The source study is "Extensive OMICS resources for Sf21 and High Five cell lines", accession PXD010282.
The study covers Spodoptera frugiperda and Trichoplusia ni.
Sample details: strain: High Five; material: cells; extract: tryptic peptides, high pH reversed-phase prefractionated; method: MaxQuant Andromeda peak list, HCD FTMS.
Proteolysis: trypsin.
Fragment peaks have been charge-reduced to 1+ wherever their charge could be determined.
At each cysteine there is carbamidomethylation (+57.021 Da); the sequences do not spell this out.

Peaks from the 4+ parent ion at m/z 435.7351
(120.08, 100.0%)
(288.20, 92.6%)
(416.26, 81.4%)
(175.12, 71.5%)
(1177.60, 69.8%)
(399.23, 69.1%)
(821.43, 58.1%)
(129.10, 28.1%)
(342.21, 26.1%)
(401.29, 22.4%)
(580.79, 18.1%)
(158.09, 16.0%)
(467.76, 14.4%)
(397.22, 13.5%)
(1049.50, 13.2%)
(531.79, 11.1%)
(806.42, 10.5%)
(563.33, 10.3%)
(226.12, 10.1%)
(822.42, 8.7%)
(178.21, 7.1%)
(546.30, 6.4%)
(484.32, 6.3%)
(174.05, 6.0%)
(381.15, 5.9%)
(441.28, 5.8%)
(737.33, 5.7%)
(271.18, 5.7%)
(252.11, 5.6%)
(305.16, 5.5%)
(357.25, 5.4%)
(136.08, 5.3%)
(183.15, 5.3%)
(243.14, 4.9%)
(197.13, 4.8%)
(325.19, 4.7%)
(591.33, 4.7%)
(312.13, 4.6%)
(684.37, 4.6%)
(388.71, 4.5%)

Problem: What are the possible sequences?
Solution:
* KNVVENHIQDFQLR - 0.99

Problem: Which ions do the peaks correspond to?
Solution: 175.12 y1 | 288.20 y2 | 416.26 y3 | 563.33 y4 | 806.42 y6 | 243.14 b2 | 342.21 b3 | 441.28 b4 | 684.37 b6 | 821.43 b7 | 467.76 b8²⁺ | 531.79 b9²⁺ | 1177.60 b10 | 158.09 y1-NH3 | 271.18 y2-NH3 | 399.23 y3-NH3 | 546.30 y4-NH3 | 226.12 b2-NH3 | 325.19 b3-NH3 | 580.79 b10-NH3²⁺ | 252.11 internal-NH | 381.15 internal-ENH | 120.08 imm. F

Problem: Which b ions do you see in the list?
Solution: b2, b3, b4, b6, b7, b8, b9 and b10.

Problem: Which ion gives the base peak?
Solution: The ion observed at m/z 120.08 is imm. F. It represents the immonium ion of phenylalanine.